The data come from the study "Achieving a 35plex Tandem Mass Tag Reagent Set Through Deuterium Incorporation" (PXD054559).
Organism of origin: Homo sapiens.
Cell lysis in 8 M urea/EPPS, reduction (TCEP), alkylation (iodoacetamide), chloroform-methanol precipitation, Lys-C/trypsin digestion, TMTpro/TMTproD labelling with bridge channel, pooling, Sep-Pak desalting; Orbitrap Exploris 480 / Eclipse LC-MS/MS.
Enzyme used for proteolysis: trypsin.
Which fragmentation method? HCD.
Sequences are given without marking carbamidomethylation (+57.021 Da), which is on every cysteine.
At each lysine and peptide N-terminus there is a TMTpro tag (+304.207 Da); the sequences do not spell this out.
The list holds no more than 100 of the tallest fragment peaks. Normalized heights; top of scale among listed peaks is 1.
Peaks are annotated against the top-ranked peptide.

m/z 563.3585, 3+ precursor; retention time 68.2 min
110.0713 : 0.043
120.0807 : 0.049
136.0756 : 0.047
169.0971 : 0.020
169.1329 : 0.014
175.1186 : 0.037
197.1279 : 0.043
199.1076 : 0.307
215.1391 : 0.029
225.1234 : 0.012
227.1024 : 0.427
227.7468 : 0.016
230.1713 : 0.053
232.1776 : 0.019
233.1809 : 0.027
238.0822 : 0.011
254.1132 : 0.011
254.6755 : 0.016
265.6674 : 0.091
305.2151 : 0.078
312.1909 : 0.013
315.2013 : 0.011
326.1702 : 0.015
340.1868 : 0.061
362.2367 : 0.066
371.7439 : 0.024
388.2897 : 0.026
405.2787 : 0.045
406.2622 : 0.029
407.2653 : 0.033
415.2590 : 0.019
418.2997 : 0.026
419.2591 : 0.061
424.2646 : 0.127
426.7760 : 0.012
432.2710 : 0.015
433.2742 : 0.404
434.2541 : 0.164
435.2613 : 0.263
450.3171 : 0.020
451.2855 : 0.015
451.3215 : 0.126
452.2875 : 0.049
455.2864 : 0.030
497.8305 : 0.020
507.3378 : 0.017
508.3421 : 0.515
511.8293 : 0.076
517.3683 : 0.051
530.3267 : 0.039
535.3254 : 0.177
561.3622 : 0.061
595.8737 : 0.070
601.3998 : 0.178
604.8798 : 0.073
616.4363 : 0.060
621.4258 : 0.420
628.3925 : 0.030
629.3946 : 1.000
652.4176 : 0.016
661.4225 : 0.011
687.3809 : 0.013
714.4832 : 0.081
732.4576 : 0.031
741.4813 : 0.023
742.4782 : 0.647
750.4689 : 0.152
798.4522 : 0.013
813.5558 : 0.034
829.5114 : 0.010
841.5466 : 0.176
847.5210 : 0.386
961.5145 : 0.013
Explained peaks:
y1 451.3215
y2 508.3421
y2(2+) 254.6755
y3 621.4258
y4 750.4689
y5 847.5210
y5(2+) 424.2646
b1 362.2367
b2 433.2742
b3 530.3267
b4 629.3946
b5 742.4782
b6 841.5466
y4-H2O 732.4576
y5-H2O 829.5114
b2-H2O 415.2590
a2 405.2787
a4 601.3998
a5 714.4832
a6 813.5558
internal AP 169.0971
internal PV-CO 169.1329
internal PV 197.1279
internal PE-CO 199.1076
internal PE 227.1024
internal VPE 326.1702
internal PEL 340.1868
cleaved tag 305.2151
Candidates:
- GAPVIVPELGK (confidence 0.99)
Mods: only the fixed ones | Formula: C66[13C]14H136N14[15N]4O20 | Explained intensity: 73% | Backbone bonds with an ion: 10 of 10 | Organism: Homo sapiens | Observed mass: 1687.054 Da